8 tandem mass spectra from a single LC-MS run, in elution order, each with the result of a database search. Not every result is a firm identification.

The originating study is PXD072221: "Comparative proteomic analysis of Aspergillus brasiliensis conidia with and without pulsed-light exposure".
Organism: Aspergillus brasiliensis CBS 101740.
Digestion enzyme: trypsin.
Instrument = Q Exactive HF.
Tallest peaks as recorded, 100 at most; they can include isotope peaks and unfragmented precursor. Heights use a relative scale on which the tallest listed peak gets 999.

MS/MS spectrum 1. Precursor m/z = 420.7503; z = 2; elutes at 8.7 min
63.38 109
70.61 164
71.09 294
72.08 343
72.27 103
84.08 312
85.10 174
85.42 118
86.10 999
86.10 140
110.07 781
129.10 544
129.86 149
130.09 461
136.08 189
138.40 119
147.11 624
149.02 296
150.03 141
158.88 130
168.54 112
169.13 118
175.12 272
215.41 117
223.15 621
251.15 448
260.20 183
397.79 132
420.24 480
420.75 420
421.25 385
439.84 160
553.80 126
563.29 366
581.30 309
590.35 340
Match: HLSGSVIK
Reliability: possible, 50%
Other candidates: -
Fragment ions: L/I immonium = 86.10, H immonium = 110.07, y1 = 147.11, a2 = 223.15, y1-H2O = 129.10, y1-NH3 = 130.09, b2 = 251.15, precursor^2 = 420.75, precursor^2 iso1 = 421.25, b6-H2O = 563.29, V immonium = 72.08, y6 = 590.35, K-NH3 immonium = 84.08, b6 = 581.30, y2 = 260.20

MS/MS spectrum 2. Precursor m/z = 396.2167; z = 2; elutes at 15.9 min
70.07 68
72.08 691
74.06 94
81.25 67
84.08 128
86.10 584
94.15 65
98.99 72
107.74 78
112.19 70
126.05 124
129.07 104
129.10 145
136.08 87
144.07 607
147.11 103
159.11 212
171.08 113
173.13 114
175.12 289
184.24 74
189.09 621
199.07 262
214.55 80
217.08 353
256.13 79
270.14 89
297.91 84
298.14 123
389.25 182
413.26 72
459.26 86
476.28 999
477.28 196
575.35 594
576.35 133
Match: DTVSTLR
Reliability: likely, 75%
Other candidates: -
Fragment ions: y4 = 476.28, V immonium = 72.08, a2 = 189.09, y5 = 575.35, L/I immonium = 86.10, b2 = 217.08, y1 = 175.12, b2-H2O = 199.07, y4 iso1 = 477.28, y3 = 389.25, y5 iso1 = 576.35, b3-H2O = 298.14, T immonium = 74.06, y4-NH3 = 459.26

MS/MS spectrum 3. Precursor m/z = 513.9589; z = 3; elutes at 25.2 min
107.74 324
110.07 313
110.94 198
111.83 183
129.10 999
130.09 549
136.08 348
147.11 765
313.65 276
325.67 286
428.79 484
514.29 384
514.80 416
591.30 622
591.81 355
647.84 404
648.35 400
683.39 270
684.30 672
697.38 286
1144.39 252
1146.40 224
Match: SRNNPDLRVELVK
Reliability: probable, 90%
Other candidates: -
Fragment ions: y1-H2O = 129.10, y1 = 147.11, b6 = 684.30, b10^2 = 591.30, y1-NH3 = 130.09, y7^2 = 428.79, b11^2 = 647.84, b11^2 iso1 = 648.35, b10^2 iso1 = 591.81, b12^2 = 697.38

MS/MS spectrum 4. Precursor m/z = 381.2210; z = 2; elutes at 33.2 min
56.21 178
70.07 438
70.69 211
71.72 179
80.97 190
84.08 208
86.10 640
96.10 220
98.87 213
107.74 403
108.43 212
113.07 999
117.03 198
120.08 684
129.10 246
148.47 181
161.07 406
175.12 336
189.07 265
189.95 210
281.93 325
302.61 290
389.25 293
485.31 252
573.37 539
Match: none found

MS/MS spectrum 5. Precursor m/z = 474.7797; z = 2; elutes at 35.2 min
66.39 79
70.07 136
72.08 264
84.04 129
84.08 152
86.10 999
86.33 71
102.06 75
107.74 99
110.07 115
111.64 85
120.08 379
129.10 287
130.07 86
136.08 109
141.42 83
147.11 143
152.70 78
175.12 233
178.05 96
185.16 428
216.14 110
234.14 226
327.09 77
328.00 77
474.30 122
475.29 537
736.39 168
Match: unidentified

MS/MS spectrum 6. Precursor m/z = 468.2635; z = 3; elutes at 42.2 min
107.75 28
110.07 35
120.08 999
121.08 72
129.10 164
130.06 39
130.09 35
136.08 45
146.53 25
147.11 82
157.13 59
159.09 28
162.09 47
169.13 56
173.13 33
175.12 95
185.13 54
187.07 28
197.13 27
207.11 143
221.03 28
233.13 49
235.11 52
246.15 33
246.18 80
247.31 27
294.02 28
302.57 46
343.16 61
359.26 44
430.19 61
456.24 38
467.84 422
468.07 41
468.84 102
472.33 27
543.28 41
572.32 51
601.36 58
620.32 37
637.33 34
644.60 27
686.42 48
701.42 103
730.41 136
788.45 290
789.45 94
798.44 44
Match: no confident match

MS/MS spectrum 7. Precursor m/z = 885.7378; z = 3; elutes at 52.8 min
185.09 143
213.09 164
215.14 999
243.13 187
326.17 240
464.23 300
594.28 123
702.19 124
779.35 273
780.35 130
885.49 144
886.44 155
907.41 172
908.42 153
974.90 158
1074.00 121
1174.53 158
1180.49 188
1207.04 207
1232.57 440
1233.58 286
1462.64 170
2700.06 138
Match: no peptide assigned

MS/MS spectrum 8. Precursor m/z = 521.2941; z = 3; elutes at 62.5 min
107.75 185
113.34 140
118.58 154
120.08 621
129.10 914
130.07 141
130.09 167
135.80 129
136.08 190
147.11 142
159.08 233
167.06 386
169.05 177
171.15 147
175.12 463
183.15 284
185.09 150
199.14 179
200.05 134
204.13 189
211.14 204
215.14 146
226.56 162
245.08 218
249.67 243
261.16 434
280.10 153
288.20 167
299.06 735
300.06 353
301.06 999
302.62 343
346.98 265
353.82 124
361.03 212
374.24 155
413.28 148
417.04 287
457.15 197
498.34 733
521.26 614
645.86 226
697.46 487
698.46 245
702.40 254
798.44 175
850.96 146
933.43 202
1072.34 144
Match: none found